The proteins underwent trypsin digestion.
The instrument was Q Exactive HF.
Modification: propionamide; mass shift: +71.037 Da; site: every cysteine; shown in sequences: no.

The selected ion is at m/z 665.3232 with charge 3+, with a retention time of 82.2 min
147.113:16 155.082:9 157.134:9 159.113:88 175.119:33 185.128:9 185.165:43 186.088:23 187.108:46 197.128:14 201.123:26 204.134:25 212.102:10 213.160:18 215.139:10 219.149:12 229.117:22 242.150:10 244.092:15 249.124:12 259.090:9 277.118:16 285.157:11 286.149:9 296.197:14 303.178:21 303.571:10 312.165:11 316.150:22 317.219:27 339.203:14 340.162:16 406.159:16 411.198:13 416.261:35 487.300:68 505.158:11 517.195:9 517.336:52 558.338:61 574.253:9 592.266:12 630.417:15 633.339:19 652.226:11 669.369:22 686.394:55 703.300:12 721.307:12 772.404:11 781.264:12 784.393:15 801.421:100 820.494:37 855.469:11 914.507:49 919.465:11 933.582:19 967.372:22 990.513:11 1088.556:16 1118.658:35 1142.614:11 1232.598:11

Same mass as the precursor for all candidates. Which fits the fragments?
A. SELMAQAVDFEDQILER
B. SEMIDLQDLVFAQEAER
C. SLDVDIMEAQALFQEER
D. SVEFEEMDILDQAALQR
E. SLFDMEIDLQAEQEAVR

SVEFEEMDILDQAALQR, labeled D. Counting the matched b and y ions gives 1 for A, 1 for B, 3 for C, 14 for D and 2 for E.

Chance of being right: 99%
Explained peaks: 801.421: y7; 159.113: a2; 487.300: y4; 558.338: y5; 686.394: y6; 914.507: y8; 187.108: b2; 416.261: y3; 175.119: y1; 201.123: internal VE-CO; 669.369: y6-NH3; 316.150: b3; 967.372: b8; 229.117: internal VE; 303.178: y2; 277.118: internal EF; 406.159: internal EFE; 784.393: y7-NH3; 244.092: internal DQ; 703.300: b6-H2O; 249.124: internal EF-CO; 721.307: b6; 592.266: b5; 1142.614: y10; 505.158: internal EEMD; 242.150: internal LQ; 574.253: b5-H2O; 259.090: internal EE; 157.134: internal AL-CO; 286.149: y2-NH3; 185.128: internal AL